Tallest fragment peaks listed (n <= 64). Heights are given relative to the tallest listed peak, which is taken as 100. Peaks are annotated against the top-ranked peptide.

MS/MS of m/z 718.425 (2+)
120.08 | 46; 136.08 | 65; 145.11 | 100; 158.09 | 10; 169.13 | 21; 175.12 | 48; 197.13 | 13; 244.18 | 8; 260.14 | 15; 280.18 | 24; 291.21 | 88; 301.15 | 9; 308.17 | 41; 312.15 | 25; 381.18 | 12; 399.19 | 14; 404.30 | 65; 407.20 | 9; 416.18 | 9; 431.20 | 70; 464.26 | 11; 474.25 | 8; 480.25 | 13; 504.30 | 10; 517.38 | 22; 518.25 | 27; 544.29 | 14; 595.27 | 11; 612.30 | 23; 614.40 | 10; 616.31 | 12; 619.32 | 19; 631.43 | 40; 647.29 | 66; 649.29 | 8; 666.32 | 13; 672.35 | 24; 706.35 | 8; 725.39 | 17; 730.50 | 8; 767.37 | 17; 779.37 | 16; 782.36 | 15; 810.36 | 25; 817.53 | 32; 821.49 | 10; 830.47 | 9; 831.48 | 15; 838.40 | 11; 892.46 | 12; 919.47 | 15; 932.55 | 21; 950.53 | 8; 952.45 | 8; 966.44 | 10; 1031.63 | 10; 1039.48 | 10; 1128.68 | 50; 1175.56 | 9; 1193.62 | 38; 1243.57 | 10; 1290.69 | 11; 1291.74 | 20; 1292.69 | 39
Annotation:
* 291.21 = y1
* 404.30 = y2
* 517.38 = y3
* 631.43 = y4
* 730.50 = y5
* 817.53 = y6
* 932.55 = y7
* 1031.63 = y8
* 1128.68 = y9
* 308.17 = b1
* 504.30 = b3
* 619.32 = b4
* 706.35 = b5
* 919.47 = b7
* 614.40 = y4-NH3
* 280.18 = a1
* 301.15 = SVN internal
* 312.15 = PVN[+0.9840] internal
* 399.19 = PVN[+0.9840]S internal
* 416.18 = N[+0.9840]SVN internal
* 612.30 = PVN[+0.9840]SVN internal
* 136.08 = imm(Y)
* 145.11 = cleaved tag
Call: [+144.1021]-YPVN[+0.9840]SVNILK[+144.1021]
Estimated probability: 99%
Other candidates: nothing close
Modified residues: an iTRAQ 4-plex tag on the N-terminus, deamidation on N4 and an iTRAQ 4-plex tag on K10
Theoretical neutral mass: 1434.8326 Da
Explained intensity: 48%
Bonds covered: 9 of 9
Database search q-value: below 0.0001
Source protein: T-complex protein 1 subunit alpha (Tcp1, P11983)
Residues: 190-199
Protein's organism: Mus musculus
Observed mass: 1434.835 Da

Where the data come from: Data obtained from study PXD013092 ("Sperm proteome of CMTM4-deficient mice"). Origin (species): Mus musculus. Recorded for this sample: material: sperm; itraq mix: Cmtm4 knockout and wild type. Proteins were digested with trypsin. The mass spectrometer was Q Exactive.